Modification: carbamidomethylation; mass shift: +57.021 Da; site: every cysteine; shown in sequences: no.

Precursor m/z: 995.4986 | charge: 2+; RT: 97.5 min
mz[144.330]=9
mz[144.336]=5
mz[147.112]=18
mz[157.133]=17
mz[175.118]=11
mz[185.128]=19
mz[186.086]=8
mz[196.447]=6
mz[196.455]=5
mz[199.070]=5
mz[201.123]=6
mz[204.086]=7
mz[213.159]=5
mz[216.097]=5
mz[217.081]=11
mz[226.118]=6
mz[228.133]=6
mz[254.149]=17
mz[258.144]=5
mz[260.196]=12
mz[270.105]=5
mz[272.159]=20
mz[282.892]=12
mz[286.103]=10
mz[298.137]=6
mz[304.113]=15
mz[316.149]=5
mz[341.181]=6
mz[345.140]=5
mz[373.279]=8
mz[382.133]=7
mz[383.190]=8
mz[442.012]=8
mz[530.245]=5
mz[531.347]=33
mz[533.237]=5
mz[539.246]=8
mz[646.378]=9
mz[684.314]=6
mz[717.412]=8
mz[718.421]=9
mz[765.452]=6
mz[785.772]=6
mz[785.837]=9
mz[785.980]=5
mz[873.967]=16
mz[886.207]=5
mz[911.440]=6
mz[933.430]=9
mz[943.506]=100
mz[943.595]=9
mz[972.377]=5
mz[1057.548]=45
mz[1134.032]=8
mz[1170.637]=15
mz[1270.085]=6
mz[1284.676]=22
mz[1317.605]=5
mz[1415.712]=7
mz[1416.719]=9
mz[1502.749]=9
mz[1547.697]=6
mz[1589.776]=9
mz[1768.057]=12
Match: ALSESSMNLNPEADGTIIK, very likely
Elemental formula: C83H140N22O32S
Monoisotopic mass: 1988.9725 Da
Error: +5.1 ppm
Cleavages seen: 15 of 18
Source protein: Ribosome-recycling factor, mitochondrial (MRRF, A0A671XT57)
Position in protein: 156-174
Protein's organism: Sparus aurata
Observed mass: 1988.983 Da
Explained peaks: 147.112 [y(1)], 157.133 [a(2)], 185.128 [b(2)], 199.070 [int(SE-H2O)], 201.123 [int(LS)], 217.081 [int(SE)], 228.133 [int(NL)], 254.149 [b(3)-H2O], 260.196 [y(2)], 272.159 [b(3)], 286.103 [int(SES-H2O)], 298.137 [int(PEA)], 304.113 [int(SES)], 345.140 [int(ADGT)], 373.279 [y(3)], 383.190 [b(4)-H2O], 531.347 [y(5)], 646.378 [y(6)], 717.412 [y(7)], 933.430 [b(9)], 943.506 [y(9)], 1057.548 [y(10)], 1170.637 [y(11)], 1284.676 [y(12)], 1415.712 [y(13)], 1416.719 [y(13) M+1], 1502.749 [y(14)], 1589.776 [y(15)]

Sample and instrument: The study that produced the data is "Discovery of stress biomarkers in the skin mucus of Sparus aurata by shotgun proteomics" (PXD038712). Species sampled: Sparus aurata. Sample conditions: material: skin mucus; treatment: hypoxia. Protease used: trypsin. The mass spectrometer used for acquisition was Q Exactive.